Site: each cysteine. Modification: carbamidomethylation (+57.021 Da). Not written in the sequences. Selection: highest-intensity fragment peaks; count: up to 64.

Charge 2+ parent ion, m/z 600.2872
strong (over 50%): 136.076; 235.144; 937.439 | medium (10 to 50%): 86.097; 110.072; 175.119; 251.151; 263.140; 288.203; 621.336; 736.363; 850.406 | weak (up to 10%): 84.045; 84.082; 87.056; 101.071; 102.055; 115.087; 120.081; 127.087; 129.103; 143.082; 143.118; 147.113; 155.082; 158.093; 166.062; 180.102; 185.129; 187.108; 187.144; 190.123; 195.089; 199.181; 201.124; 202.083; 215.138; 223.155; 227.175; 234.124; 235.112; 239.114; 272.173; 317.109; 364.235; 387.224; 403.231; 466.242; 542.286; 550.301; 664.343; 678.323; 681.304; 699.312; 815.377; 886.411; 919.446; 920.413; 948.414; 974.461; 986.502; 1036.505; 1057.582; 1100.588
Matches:
- YVSNDAFDLR (99%)
Mods: none
Chemical formula: C53H78N14O18
Calculated mass: 1198.5619 Da
Precursor error: -1.7 ppm
Explained intensity: 73%
Backbone bonds with an ion: 9 of 9
Organism: Enterobacter cloacae
Precursor neutral mass: 1198.560 Da
Order not fixed by the main ion series: none
Fragment assignments:
175.119 y1 +R
288.203 y2 +L
403.231 y3 +D
550.301 y4 +F
621.336 y5 +A
736.363 y6 +D
850.406 y7 +N
937.439 y8 +S
1036.505 y9 +V
263.140 b2 +YV
158.093 y1-NH3
920.413 y8-NH3
235.144 a2
187.108 internal VS
202.083 internal SN
317.109 internal SND
86.097 imm L/I
87.056 imm N
120.081 imm F
136.076 imm Y

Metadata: Organism: Enterobacter cloacae. Conditions of this sample: strain: ATCC 23355; material: cell lysate; extract: streptavidin enrichment of click-labelled proteins. Digestion was done with trypsin. MS instrument: Q Exactive Plus. Multiply charged fragments may be listed at their singly charged m/z, since the data were charge-deconvoluted.